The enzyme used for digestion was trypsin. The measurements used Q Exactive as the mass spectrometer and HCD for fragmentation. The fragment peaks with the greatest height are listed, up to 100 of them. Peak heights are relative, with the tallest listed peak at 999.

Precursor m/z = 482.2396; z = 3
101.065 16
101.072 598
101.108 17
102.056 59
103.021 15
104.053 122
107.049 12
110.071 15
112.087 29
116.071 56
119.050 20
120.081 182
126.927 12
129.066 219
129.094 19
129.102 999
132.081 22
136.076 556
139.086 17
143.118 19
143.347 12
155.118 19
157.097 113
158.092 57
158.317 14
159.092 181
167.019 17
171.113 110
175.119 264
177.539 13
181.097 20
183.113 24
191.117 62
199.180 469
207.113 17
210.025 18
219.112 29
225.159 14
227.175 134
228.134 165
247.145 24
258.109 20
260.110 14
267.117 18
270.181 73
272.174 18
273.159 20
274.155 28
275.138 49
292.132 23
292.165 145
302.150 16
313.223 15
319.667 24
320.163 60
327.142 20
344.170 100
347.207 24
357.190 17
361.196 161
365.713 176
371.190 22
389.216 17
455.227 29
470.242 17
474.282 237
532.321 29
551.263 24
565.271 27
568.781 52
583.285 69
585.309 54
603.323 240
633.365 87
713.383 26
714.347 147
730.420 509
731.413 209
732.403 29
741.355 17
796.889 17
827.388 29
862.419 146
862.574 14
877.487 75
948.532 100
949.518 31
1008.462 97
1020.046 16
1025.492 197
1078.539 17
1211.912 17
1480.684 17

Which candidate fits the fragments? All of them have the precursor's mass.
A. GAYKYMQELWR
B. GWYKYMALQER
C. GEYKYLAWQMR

Answer: A
Count of matched b and y ions: 9 for A, 2 for B and 1 for C.

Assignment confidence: 0.99
Ions assigned:
a2 101.072
imm(Y) 136.076
y1 175.119
y4 603.323
y3 474.282
b2 129.066
y7 1025.492
imm(W) 159.092
y2 361.196
y5-17 714.347
y6 862.419
int(YK) 292.165
imm(M) 104.053
y2-17 344.170
y7-17 1008.462
b5 583.285
imm(E) 102.056
y1-17 158.092
y4-18 585.309
y8-17^2 568.781
imm(R-17) 112.087
int(YKY) 455.227
b5-18 565.271
y5-18 713.383
int(KYMQ) 551.263
b3 292.132
int(QEL) 371.190
int(QE) 258.109
imm(K) 101.108
y5-18^2 357.190